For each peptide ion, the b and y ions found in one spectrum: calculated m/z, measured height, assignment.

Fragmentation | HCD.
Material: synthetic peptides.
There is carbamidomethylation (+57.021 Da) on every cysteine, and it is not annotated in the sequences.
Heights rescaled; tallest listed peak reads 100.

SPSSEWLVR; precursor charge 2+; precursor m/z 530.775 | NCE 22
175.1190 ... 17 <y1>
185.0921 ... 46 <b2>
272.1241 ... 13 <b3>
274.1874 ... 13 <y2>
351.7003 ... 1 <y5(2+)>
359.1561 ... 5 <b4>
387.2714 ... 14 <y3>
438.7323 ... 16 <y7(2+)>
487.2587 ... 100 <y8(2+)>
488.1987 ... 13 <b5>
573.3508 ... 34 <y4>
674.2780 ... 4 <b6>
702.3933 ... 19 <y5>
787.3621 ... 6 <b7>
789.4254 ... 28 <y6>
876.4574 ... 59 <y7>
886.4305 ... 6 <b8>

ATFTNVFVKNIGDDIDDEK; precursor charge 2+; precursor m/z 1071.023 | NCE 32
147.1128 ... 34 <y1>
173.0921 ... 16 <b2>
276.1554 ... 59 <y2>
391.1823 ... 42 <y3>
421.2082 ... 18 <b4>
506.2093 ... 53 <y4>
535.2511 ... 20 <b5>
619.2933 ... 62 <y5>
634.3195 ... 49 <b6>
734.3203 ... 41 <y6>
781.3879 ... 22 <b7>
849.3472 ... 12 <y7>
906.3687 ... 100 <y8>
911.4469 ... 14 <y16(2+)>
1019.4528 ... 39 <y9>
1122.5942 ... 14 <b10>
1133.4957 ... 76 <y10>
1235.6783 ... 18 <b11>
1261.5907 ... 72 <y11>
1360.6591 ... 49 <y12>
1507.7275 ... 74 <y13>
1606.7959 ... 13 <y14>

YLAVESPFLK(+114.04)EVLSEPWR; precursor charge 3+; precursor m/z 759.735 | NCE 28
175.1190 ... 8 <y1>
277.1547 ... 53 <b2>
348.1918 ... 36 <b3>
447.2602 ... 7 <b4>
458.2510 ... 28 <y3>
576.3028 ... 7 <b5>
587.2936 ... 15 <y4>
629.3329 ... 8 <y9(2+)>
631.8426 ... 13 <b10(2+)>
663.3348 ... 4 <b6>
674.3256 ... 45 <y5>
685.8750 ... 5 <y10(2+)>
696.3639 ... 3 <b11(2+)>
759.4092 ... 95 <y11(2+)>
787.4097 ... 46 <y6>
807.9355 ... 52 <y12(2+)>
851.4516 ... 39 <y13(2+)>
886.4781 ... 16 <y7>
907.4560 ... 7 <b8>
915.9729 ... 30 <y14(2+)>
965.5071 ... 28 <y15(2+)>
1001.0256 ... 100 <y16(2+)>
1015.5208 ... 22 <y8>
1020.5400 ... 6 <b9>
1057.5676 ... 6 <y17(2+)>
1257.6586 ... 13 <y9>
1262.6780 ... 21 <b10>
1370.7427 ... 5 <y10>
1614.8639 ... 4 <y12>

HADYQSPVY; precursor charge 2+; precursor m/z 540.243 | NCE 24
182.0812 ... 68 <y1>
209.1033 ... 2 <b2>
281.1496 ... 4 <y2>
308.1297 ... 2 <b5(2+)>
324.1302 ... 2 <b3>
351.6457 ... 10 <b6(2+)>
378.2024 ... 39 <y3>
400.1721 ... 20 <b7(2+)>
449.7063 ... 15 <b8(2+)>
465.2344 ... 12 <y4>
487.1936 ... 3 <b4>
615.2521 ... 24 <b5>
702.2842 ... 88 <b6>
799.3369 ... 3 <b7>
898.4053 ... 100 <b8>

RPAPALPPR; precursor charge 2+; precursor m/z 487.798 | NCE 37
175.1190 ... 70 <y1>
272.1717 ... 12 <y2>
325.7029 ... 24 <y6(2+)>
369.2245 ... 28 <y3>
482.3085 ... 16 <y4>
493.2881 ... 26 <b5>
606.3722 ... 100 <b6>
650.3984 ... 38 <y6>
721.4355 ... 20 <y7>
818.4883 ... 99 <y8>

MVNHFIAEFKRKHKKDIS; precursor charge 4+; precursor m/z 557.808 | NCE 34
106.0499 ... 60 <y1>
110.0706 ... 96 <immonium H>
219.1339 ... 17 <y2>
231.1162 ... 26 <b2>
241.6126 ... 6 <b4(2+)>
243.1414 ... 8 <y6(3+)>
315.1469 ... 13 <b5(2+)>
345.1591 ... 6 <b3>
429.5946 ... 25 <y10(3+)>
462.2558 ... 34 <y4>
482.2180 ... 23 <b4>
496.2878 ... 19 <y12(3+)>
570.3540 ... 9 <y9(2+)>
583.0053 ... 11 <y14(3+)>
590.3508 ... 23 <y5>
628.6916 ... 57 <y15(3+)>
629.2864 ... 26 <b5>
632.3577 ... 26 <b15(3+)>
643.8882 ... 49 <y10(2+)>
666.7059 ... 74 <y16(3+)>
670.7000 ... 13 <b16(3+)>
699.7287 ... 55 <y17(3+)>
708.4095 ... 55 <y11(2+)>
727.4097 ... 13 <y6>
742.3705 ... 17 <b6>
743.9281 ... 100 <y12(2+)>
800.4701 ... 62 <y13(2+)>
813.4076 ... 11 <b7>
874.0043 ... 60 <y14(2+)>